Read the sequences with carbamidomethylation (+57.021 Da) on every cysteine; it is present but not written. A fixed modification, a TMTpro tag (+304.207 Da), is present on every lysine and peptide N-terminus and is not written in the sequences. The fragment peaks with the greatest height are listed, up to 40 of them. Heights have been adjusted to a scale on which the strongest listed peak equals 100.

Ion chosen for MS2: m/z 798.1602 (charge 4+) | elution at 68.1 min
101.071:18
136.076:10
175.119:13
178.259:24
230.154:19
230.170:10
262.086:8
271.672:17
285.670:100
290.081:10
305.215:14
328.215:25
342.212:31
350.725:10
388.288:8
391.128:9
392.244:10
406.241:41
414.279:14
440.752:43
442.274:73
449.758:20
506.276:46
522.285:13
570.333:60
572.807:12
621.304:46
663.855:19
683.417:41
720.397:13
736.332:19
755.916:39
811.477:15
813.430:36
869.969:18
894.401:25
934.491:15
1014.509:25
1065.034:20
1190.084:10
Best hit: HQIQSYTCEIDALKGTN[Deamidated]DSLMR
Est. probability: 0.99
Modifications: deamidation on N17; Calculated mass: 3188.6091 Da; Precursor mass error: +0.8 ppm; Matched intensity: 88%; Source protein: Desmin (Des, P31001); Position in protein: 325-346; Order not shown by the fragments: G15-T16, S19-M21
Assigned peaks:
imm. Q 101.071
imm. Y 136.076
y1 175.119
internal TC 262.086
b2²⁺ 285.670
internal CE 290.081
cleaved tag 305.215
b3²⁺ 342.212
internal TCE 391.128
b4²⁺ 406.241
a1 414.279
b5-H2O²⁺ 440.752
b1 442.274
b5²⁺ 449.758
y4 506.276
b6-H2O²⁺ 522.285
b2 570.333
b7-H2O²⁺ 572.807
y5 621.304
y9²⁺ 663.855
b3 683.417
y10²⁺ 720.397
y6 736.332
y11²⁺ 755.916
b4 811.477
y12²⁺ 813.430
y13²⁺ 869.969
y8 894.401
y14²⁺ 934.491
y15²⁺ 1014.509
y16²⁺ 1065.034
y18²⁺ 1190.084

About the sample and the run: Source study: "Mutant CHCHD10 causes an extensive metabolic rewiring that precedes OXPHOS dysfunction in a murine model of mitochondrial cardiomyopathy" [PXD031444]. The sample was taken from Mus musculus. Sample details: material: heart. Digestion of the proteins employed trypsin. Instrument: Orbitrap Fusion Lumos, HCD.